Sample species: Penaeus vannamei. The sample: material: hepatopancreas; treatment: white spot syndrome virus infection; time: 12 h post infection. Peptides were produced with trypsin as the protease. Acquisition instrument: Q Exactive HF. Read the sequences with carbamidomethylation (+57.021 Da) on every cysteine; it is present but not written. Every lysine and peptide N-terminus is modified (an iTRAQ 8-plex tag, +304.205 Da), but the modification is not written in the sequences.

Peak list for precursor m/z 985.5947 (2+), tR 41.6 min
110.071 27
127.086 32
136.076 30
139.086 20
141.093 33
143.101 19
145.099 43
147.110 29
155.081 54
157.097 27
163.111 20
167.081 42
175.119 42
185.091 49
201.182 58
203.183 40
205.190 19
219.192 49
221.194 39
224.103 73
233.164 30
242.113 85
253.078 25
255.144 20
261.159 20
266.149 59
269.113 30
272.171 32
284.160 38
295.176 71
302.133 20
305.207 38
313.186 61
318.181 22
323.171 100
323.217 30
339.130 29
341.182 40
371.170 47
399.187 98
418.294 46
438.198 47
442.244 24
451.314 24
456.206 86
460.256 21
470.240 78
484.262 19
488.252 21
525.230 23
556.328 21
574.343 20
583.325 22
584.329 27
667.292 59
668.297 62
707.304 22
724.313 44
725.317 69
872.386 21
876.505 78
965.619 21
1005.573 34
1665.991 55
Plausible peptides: {"IKDVAISTYVPR": "90%"}
Modifications: only the fixed ones | Elemental formula: C76[13C]14H152N22[15N]2O24 | Calculated monoisotopic mass: 1969.1822 Da | Precursor error: -3.7 ppm | Share of listed intensity explained: 9% | From protein: Hemocyanin (C7M84_018725, A0A3R7P7W3) | Residues: 457-468 | Neutral mass: 1969.175 Da
Ion assignments: 136.076 Y immonium, 175.119 y1+, 255.144 y2-NH3+, 272.171 y2+, 418.294 b1+, 965.619 b3+, 1005.573 y9+